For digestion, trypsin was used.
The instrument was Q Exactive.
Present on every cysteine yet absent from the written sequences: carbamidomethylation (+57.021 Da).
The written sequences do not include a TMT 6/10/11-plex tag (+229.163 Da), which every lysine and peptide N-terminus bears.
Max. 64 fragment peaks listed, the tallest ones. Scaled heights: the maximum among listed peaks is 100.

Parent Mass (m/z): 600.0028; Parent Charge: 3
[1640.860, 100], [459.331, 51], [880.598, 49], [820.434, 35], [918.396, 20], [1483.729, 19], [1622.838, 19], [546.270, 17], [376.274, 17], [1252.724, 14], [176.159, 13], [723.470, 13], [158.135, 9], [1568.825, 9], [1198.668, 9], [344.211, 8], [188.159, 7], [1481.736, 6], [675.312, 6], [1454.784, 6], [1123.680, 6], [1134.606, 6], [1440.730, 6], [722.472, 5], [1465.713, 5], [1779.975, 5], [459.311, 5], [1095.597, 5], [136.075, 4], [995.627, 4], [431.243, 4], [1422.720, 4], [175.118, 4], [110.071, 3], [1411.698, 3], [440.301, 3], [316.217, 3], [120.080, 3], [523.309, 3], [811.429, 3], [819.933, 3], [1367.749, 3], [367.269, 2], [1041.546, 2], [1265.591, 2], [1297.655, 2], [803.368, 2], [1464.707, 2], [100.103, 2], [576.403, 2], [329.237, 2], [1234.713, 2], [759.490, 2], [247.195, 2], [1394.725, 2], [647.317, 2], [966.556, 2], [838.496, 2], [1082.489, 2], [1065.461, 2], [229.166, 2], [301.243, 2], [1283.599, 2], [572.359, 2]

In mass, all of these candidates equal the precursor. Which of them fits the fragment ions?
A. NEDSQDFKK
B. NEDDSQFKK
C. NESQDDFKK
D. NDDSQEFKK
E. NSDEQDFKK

The answer is E. Number of matched b and y ions: 12 for A, 8 for B, 10 for C, 8 for D and 16 for E.

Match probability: 0.99
Assignments: imm(F) (120.080); a1 (316.217); b1 (344.211); y2²⁺ (367.269); y1 (376.274); b2 (431.243); b3 (546.270); a4 (647.317); b4 (675.312); b5 (803.368); y3 (880.598); b6 (918.396); y4 (995.627); b7 (1065.461); y5 (1123.680); y6-H2O (1234.713); y6 (1252.724); y7 (1367.749); a8 (1394.725); b8 (1422.720); y8 (1454.784)